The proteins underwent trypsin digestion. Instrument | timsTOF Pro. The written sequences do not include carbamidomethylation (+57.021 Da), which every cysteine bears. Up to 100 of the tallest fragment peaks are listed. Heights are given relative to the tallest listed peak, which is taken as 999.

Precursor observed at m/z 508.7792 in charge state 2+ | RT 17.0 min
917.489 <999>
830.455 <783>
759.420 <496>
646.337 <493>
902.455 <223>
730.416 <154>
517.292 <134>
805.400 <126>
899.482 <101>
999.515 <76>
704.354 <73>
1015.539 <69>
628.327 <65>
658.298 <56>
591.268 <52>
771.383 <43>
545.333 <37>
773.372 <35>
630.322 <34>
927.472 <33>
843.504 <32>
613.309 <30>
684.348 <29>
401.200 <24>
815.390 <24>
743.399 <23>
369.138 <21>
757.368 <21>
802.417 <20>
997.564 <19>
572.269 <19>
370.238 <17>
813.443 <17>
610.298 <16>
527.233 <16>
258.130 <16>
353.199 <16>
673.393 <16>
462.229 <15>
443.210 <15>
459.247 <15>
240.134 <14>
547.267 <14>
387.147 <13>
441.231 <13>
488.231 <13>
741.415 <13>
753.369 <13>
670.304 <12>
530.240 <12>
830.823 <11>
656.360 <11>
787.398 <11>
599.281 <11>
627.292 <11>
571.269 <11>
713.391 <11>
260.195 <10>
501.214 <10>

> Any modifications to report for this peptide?
No, nothing to report.

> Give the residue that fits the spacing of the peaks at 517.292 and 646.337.
Taking the difference yields 129.045, in agreement with glutamate (E), residue mass 129.043.

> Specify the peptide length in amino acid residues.
Peptide length = 9 residues.

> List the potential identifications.
VSALEEQLK, near certain

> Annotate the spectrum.
y2 (260.20); y4 (517.29); y5 (646.34); y6 (759.42); y7 (830.46); y8 (917.49); y8++ (459.25); b7 (757.37); y5-H2O (628.33); y6-H2O (741.42); y8-H2O (899.48); b3-H2O (240.13); int EEQ-H2O (369.14); int EEQ (387.15); int SALE (401.20); int ALEE (443.21)